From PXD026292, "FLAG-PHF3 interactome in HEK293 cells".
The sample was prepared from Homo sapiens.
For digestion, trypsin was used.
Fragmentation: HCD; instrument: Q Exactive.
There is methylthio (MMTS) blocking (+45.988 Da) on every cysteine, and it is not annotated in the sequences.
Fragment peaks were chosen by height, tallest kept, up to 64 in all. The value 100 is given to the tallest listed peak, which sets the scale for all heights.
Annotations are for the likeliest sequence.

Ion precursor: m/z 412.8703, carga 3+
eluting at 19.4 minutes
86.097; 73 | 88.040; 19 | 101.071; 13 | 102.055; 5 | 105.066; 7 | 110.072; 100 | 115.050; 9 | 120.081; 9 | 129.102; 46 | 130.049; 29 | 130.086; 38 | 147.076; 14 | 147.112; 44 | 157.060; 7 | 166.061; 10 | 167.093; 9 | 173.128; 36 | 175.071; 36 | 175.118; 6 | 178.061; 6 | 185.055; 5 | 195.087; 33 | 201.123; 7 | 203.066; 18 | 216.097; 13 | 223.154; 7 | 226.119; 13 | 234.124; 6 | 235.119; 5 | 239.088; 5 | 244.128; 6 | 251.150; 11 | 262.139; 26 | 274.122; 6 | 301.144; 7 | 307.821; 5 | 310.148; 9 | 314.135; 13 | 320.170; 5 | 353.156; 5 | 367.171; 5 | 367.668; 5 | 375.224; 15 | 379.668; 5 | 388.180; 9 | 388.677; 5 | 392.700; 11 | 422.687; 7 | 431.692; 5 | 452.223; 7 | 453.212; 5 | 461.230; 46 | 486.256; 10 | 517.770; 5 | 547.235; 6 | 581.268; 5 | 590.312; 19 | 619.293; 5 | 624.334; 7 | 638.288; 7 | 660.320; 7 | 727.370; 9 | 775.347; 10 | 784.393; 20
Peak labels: 147.112 [y1]; 262.139 [y2]; 375.224 [y3]; 590.312 [y5]; 727.370 [y6]; 784.393 [y7]; 392.700 [y7^2]; 461.230 [y8^2]; 307.821 [y8^3]; 517.770 [y9^2]; 203.066 [b2]; 453.212 [b4]; 367.668 [b7^2]; 431.692 [b8^2]; 129.102 [y1-H2O]; 130.086 [y1-NH3]; 244.128 [y2-H2O]; 486.256 [y4-NH3]; 452.223 [y8-H2O^2]; 185.055 [b2-H2O]; 422.687 [b8-H2O^2]; 88.040 [a1]; 175.071 [a2]; 167.093 [internal-HG-CO]; 173.128 [internal-SI-CO]; 195.087 [internal-HG]; 201.123 [internal-SI]; 216.097 [internal-SQ]; 223.154 [internal-IH-CO]; 251.150 [internal-IH]; 353.156 [internal-HSQ]; 86.097 [imm(L/I)]; 101.071 [imm(Q)]; 110.072 [imm(H)]
Proposed peptide: DSIHGHSQLDK
Confidence: very high
Alternatives: nothing close
Theoretical neutral mass: 1235.5895 Da
Mass error: -0.3 ppm
Explained intensity: 75%
Bonds covered: 9 of 10
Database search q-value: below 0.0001
Protein: OTU domain-containing protein 4 (OTUD4, Q01804)
Location: 516-526
Organism: Homo sapiens